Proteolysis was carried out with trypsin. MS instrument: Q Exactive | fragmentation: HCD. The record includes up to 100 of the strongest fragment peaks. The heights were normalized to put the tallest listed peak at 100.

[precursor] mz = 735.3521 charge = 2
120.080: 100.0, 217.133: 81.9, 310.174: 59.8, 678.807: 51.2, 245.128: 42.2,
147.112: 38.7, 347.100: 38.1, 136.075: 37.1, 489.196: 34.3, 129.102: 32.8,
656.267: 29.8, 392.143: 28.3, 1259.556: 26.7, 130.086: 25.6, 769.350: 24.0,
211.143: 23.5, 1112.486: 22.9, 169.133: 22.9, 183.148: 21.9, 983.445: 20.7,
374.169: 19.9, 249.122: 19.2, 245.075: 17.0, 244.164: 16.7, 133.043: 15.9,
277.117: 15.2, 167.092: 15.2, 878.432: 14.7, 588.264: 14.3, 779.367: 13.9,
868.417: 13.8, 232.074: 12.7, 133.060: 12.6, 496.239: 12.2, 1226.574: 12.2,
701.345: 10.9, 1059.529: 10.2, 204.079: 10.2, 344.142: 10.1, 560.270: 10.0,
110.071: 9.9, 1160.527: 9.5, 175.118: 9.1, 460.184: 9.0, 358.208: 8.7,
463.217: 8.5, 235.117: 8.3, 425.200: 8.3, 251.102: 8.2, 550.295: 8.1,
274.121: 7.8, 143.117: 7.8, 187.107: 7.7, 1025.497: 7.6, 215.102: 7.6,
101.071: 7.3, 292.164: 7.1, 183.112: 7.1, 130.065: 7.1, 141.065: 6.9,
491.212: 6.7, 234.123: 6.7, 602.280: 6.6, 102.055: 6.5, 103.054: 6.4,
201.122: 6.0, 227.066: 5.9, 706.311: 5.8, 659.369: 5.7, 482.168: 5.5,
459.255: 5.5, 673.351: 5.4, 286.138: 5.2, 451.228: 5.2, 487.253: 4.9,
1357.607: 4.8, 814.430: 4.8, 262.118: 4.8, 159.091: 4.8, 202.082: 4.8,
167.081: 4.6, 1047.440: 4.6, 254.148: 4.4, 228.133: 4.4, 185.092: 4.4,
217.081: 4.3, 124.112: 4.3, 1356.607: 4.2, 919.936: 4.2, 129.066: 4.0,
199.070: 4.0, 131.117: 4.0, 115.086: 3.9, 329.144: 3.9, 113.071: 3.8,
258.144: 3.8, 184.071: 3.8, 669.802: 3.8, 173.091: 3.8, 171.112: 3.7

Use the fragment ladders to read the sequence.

Precursor neutral mass is 1468.690 Da (m/z 735.3521, charge state 2+).

y ladder from the C-terminus, baseline water + proton = 19.018:
y1 147.112: +128.094 = K
y2 310.174: +163.062 = Y
y3 425.200: +115.026 = D
y4 496.239: +71.039 = A
y5 656.267: +160.028 = C(+57.02)
y6 769.350: +113.083 = L/I
y7 868.417: +99.067 = V
y8 983.445: +115.028 = D
y9 1112.486: +129.041 = E
y10 1259.556: +147.070 = F
y11 1356.607: +97.051 = P
Remaining mass between the last y ion and MH+: 113.09 = L/I

Series: b; read from: N-terminus; start: a proton (1.007):
b2 211.143: +210.136 = possibly L/I + P (order not shown)
b3 358.208: +147.065 = F
b4 487.253: +129.045 = E
b5 602.280: +115.027 = D
b6 701.345: +99.065 = V
b7 814.430: +113.085 = L/I
b? 1160.527: +346.097 = possibly C(+57.02) + W (order not shown)
MH+ - H2O - last b ion: 291.16 = possibly K + Y (order not shown)

Result: IPFEDVIC[+57.0215]ADYK, 1468.691 Da (calculated). Note that the steps do not separate L from I.

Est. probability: 99%
Ion assignments:
147.112	y1
310.174	y2
425.200	y3
496.239	y4
656.267	y5
769.350	y6
868.417	y7
983.445	y8
1112.486	y9
1259.556	y10
1356.607	y11
678.807	y11(2+)
211.143	b2
358.208	b3
487.253	b4
602.280	b5
701.345	b6
814.430	b7
1160.527	b10
129.102	y1-H2O
130.086	y1-NH3
292.164	y2-H2O
669.802	y11-H2O(2+)
183.148	a2
459.255	a4
673.351	a6
187.107	internal-DV-CO
204.079	internal-C[+57.0215]A-CO
215.102	internal-DV
217.081	internal-ED-CO
217.133	internal-PF-CO
227.066	internal-ED-H2O
232.074	internal-C[+57.0215]A
245.075	internal-ED
245.128	internal-PF
249.122	internal-FE-CO
274.121	internal-IC[+57.0215]
277.117	internal-FE
344.142	internal-EDV
347.100	internal-C[+57.0215]AD
374.169	internal-PFE
392.143	internal-FED
460.184	internal-IC[+57.0215]AD
489.196	internal-PFED
491.212	internal-FEDV
588.264	internal-PFEDV
102.055	imm(E)
120.080	imm(F)
133.043	imm(C(cam))
136.075	imm(Y)
1357.607	y11 iso1